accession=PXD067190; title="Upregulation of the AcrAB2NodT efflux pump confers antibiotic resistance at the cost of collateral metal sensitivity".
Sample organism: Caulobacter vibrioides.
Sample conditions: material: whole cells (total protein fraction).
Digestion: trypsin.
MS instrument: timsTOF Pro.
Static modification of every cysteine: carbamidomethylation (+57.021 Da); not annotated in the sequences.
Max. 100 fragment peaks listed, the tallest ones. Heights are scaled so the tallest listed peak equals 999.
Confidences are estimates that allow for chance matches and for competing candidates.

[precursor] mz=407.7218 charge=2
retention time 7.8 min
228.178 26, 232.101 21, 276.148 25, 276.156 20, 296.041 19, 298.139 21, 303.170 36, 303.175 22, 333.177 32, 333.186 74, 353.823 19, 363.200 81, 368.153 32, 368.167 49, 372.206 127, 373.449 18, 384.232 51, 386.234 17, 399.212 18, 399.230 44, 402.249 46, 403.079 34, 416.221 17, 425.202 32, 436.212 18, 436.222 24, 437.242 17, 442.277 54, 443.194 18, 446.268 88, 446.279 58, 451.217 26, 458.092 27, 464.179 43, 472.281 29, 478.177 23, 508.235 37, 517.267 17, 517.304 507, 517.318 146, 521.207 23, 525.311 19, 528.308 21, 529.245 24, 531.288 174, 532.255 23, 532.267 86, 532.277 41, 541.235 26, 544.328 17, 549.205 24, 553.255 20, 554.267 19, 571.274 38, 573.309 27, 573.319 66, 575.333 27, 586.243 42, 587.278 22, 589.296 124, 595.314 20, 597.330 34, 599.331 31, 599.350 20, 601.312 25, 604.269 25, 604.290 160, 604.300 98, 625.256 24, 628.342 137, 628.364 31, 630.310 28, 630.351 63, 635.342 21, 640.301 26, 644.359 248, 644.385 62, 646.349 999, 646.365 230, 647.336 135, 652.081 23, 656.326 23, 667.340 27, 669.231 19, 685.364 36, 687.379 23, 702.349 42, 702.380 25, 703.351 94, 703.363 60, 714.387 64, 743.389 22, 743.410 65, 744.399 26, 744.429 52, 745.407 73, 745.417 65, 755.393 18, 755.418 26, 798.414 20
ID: APEALTGR
Chance of being right: 98%
Error: -6.6 ppm; Cleavages seen: 5 of 7; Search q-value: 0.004; Protein: DNA-directed RNA polymerase subunit beta (rpoB, Q9AAU2); Location: 296-303; Precursor neutral mass: 813.429 Da
Ion assignments:
m/z 298.139: b3
m/z 333.186: y3
m/z 363.200: y7-H2O++
m/z 372.206: y7++
m/z 399.212: precursor-NH3++
m/z 446.268: y4
m/z 517.304: y5
m/z 628.342: y6-H2O
m/z 646.349: y6
m/z 743.410: y7